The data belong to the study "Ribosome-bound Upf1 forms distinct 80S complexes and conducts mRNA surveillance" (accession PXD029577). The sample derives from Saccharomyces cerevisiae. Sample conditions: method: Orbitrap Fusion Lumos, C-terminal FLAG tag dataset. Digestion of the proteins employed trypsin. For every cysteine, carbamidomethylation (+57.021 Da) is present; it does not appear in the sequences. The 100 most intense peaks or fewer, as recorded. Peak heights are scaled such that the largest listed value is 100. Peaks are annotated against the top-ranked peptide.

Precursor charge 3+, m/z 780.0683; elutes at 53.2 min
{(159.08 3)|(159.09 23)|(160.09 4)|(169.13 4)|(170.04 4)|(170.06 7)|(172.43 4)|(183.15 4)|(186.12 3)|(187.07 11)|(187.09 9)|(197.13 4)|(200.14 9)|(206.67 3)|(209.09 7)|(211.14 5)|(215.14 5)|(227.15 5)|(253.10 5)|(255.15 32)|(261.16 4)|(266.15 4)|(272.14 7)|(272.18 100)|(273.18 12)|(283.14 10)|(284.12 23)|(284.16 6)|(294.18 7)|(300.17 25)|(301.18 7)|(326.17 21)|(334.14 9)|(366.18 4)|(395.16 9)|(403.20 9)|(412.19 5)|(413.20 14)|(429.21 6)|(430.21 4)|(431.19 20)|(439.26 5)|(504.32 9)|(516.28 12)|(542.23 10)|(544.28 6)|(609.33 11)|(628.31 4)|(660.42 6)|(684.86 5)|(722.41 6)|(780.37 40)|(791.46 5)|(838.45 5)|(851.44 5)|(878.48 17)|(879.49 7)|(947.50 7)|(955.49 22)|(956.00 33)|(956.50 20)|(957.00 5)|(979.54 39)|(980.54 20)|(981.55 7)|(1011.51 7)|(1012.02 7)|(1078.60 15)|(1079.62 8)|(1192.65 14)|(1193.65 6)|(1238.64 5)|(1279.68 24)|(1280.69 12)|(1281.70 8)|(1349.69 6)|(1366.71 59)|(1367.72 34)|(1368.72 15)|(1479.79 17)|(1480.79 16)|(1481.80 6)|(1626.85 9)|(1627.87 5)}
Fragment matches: 159.09 is imm(W), 160.09 is imm(W) isotope, 183.15 is int(PI-CO), 187.07 is int(GE), 211.14 is int(PI), 261.16 is int(FL), 272.18 is a2, 273.18 is a2 isotope, 284.12 is int(EPG), 294.18 is y2, 300.17 is b2, 301.18 is b2 isotope, 334.14 is int(GEF), 429.21 is b3, 431.19 is int(PGEF), 504.32 is y4, 544.28 is int(PGEFL), 660.42 is y5, 791.46 is y6, 878.48 is y7, 879.49 is y7 isotope, 955.49 is y17++, 956.00 is y17++ isotope, 956.50 is y17++ 2nd isotope, 957.00 is y17++ 3rd isotope, 979.54 is y8, 980.54 is y8 isotope, 981.55 is y8 2nd isotope, 1011.51 is y18-NH3++, 1078.60 is y9, 1192.65 is y10, 1193.65 is y10 isotope, 1279.68 is y11, 1280.69 is y11 isotope, 1349.69 is y12-NH3, 1366.71 is y12, 1367.72 is y12 isotope, 1368.72 is y12 2nd isotope, 1479.79 is y13, 1480.79 is y13 isotope, 1481.80 is y13 2nd isotope, 1626.85 is y14
Possible peptides:
1. WIEPGEFLSSNVTSMRPIFK | very strong, 99%
Modified residues: none
Cleavages seen: 14 of 19
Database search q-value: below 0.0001
Protein: Large ribosomal subunit protein mL38 (MRPL35, Q06678)
Organism: Saccharomyces cerevisiae